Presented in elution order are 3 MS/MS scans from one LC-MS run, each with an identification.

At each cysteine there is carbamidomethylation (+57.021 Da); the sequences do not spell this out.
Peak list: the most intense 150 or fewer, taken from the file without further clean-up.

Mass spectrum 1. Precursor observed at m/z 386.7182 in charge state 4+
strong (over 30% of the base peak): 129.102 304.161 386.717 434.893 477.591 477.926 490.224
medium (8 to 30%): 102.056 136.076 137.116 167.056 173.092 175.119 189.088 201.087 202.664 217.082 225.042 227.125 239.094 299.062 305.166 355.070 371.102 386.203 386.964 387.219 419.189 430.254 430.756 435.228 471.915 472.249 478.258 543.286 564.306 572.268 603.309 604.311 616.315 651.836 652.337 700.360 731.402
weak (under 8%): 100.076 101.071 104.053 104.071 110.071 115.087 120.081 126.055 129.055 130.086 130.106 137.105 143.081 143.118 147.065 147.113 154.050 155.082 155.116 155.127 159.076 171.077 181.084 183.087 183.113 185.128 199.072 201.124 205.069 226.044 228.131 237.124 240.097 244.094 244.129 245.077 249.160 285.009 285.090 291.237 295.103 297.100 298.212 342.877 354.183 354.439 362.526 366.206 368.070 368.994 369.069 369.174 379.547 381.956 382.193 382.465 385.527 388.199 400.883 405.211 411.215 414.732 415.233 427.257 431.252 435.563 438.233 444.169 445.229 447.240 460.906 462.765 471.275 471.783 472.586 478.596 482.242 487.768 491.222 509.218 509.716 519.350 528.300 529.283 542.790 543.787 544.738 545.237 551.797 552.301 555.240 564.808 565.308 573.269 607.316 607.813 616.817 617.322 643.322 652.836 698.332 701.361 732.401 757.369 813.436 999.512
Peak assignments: 304.16 is y2 | 477.59 is y12^3+ | 434.89 is y11^3+ | 386.72 is prec^4+ | 477.93 is y12^3+ isotope | 490.22 is y4 | 603.31 is y5 | 435.23 is y11^3+ isotope | 651.84 is y11^2+ | 430.25 is y7^2+ | 386.96 is prec^4+ isotope | 478.26 is y12^3+ 2nd isotope | 175.12 is y1 | 731.40 is y6 | 419.19 is y3 | 616.32 is y10^2+ | 652.34 is y11^2+ isotope | 102.06 is imm E | 543.29 is y9-NH3^2+ | 305.17 is y2 isotope | 430.76 is y7^2+ isotope | 604.31 is y5 isotope | 478.60 is y12^3+ 3rd isotope | 551.80 is y9^2+ | 435.56 is y11^3+ 2nd isotope | 366.21 is y6^2+ | 542.79 is y9-H2O^2+ | 643.32 is y11-NH3^2+ | 543.79 is y9-NH3^2+ isotope | 101.07 is imm Q | 471.28 is b8^2+ | 552.30 is y9^2+ isotope | 411.22 is y10^3+ | 487.77 is y8^2+ | 616.82 is y10^2+ isotope | 444.17 is AEQD internal | 462.77 is b8-NH3^2+ | 732.40 is y6 isotope | 652.84 is y11^2+ 2nd isotope | 607.32 is y10-H2O^2+ | 607.81 is y10-H2O^2+ isotope | 617.32 is y10^2+ 2nd isotope
Peptide call: IKAEQDKKIADER
Confidence: high, 99%
Mods: none
Elemental formula: C65H114N20O23
Calculated monoisotopic mass: 1542.8366 Da
Precursor mass error: +4.6 ppm
Bond coverage: 12 of 12
Taxon: Homo sapiens
Precursor neutral mass: 1542.844 Da
Residues whose order the peaks leave open: none

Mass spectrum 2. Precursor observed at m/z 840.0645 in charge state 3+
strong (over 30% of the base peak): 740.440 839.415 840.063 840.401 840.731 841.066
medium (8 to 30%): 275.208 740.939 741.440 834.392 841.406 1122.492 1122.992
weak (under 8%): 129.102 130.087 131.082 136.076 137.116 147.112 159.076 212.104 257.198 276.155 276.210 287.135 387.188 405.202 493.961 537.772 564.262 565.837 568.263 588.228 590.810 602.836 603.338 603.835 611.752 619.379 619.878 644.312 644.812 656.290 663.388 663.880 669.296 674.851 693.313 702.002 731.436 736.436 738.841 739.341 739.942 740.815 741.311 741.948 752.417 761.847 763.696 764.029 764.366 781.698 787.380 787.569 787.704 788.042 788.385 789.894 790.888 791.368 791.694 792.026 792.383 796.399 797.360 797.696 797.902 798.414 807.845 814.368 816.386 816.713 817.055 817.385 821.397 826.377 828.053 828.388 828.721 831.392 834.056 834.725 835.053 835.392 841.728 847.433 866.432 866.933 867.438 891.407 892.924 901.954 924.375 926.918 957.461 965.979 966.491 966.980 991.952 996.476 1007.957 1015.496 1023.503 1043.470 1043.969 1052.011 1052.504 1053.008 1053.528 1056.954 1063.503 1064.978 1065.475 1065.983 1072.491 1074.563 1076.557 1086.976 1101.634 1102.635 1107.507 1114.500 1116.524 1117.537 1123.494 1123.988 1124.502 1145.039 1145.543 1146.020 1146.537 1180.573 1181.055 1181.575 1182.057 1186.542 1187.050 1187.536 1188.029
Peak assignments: 840.40 is prec^3+ isotope | 840.73 is prec^3+ 2nd isotope | 840.06 is prec^3+ | 841.07 is prec^3+ 3rd isotope | 834.39 is prec-NH3^3+ | 275.21 is y2 | 1122.99 is b21^2+ isotope | 1122.49 is b21^2+ | 834.73 is prec-NH3^3+ isotope | 1123.49 is b21^2+ 2nd isotope | 834.06 is prec-H2O^3+ | 129.10 is y1-H2O | 835.05 is prec-NH3^3+ 2nd isotope | 1123.99 is b21^2+ 3rd isotope | 1052.01 is y18^2+ | 1145.54 is y20^2+ isotope | 147.11 is y1 | 1145.04 is y20^2+ | 965.98 is y16^2+ | 1187.05 is b22^2+ isotope | 1186.54 is b22^2+ | 835.39 is prec-NH3^3+ 3rd isotope | 1180.57 is y21^2+ | 816.39 is y22^3+ | 1064.98 is b20^2+ | 159.08 is b2 | 212.10 is b3-H2O | 588.23 is b7 | 901.95 is y15^2+ | 669.30 is b13^2+ | 761.85 is b15^2+ | 276.21 is y2 isotope | 1116.52 is y19^2+ | 1107.51 is y19-H2O^2+ | 826.38 is b16^2+ | 131.08 is a2 | 130.09 is y1-NH3 | 1023.50 is y17^2+ | 1065.48 is b20^2+ isotope | 797.90 is y13^2+ | 866.43 is y14^2+ | 287.14 is b4 | 257.20 is y2-H2O | 924.38 is b10 | 1065.98 is b20^2+ 2nd isotope | 996.48 is y8 | 957.46 is y16-NH3^2+ | 763.70 is y20^3+
Peptide call: ASAGEGDQAHREQGKEQAMFDKK
Confidence: high, 99%
Mods: none
Elemental formula: C103H164N34O38S
Calculated monoisotopic mass: 2517.1666 Da
Precursor mass error: +2.0 ppm
Bond coverage: 16 of 22
Taxon: Homo sapiens
Precursor neutral mass: 2517.172 Da
Residues whose order the peaks leave open: R11-Q13, G14-K15, Q17-F20

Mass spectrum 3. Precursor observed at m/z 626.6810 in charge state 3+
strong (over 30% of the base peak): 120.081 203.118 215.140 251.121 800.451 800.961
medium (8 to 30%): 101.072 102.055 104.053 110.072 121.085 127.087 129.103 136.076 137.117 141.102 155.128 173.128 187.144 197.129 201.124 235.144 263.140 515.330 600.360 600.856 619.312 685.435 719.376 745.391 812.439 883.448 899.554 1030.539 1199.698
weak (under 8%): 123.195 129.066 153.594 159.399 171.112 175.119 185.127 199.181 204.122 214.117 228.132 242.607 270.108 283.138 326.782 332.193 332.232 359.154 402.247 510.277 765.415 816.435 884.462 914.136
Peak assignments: 120.08 is imm F | 800.45 is y16^2+ | 251.12 is a2 | 685.44 is y7 | 515.33 is y5 | 1199.70 is y12 | 104.05 is imm M | 121.09 is imm F isotope | 102.06 is imm E | 600.36 is y12^2+ | 175.12 is y1 | 402.25 is y4
Peptide call: FMGTELN(+0.98)GKTLGILGLGR
Confidence: fairly high, 90%
Mods: deamidation on N7
Elemental formula: C83H140N22O25S
Calculated monoisotopic mass: 1877.0081 Da
Precursor mass error: +7.0 ppm
Bond coverage: 6 of 17
Taxon: Homo sapiens
Precursor neutral mass: 1877.021 Da
Residues whose order the peaks leave open: F1-M2, G3-L6, N7-L11, G12-I13, G15-G17

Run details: In terms of species, the sample is from Homo sapiens. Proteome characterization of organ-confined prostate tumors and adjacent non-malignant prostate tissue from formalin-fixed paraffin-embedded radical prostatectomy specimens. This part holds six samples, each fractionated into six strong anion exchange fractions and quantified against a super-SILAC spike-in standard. Sample conditions: material: prostate tissue, FFPE radical prostatectomy; extract: whole cell protein extract, FASP digest; method: super-SILAC spike-in, SAX fractionation, Q Exactive. Digestion: trypsin. Fragmented using HCD.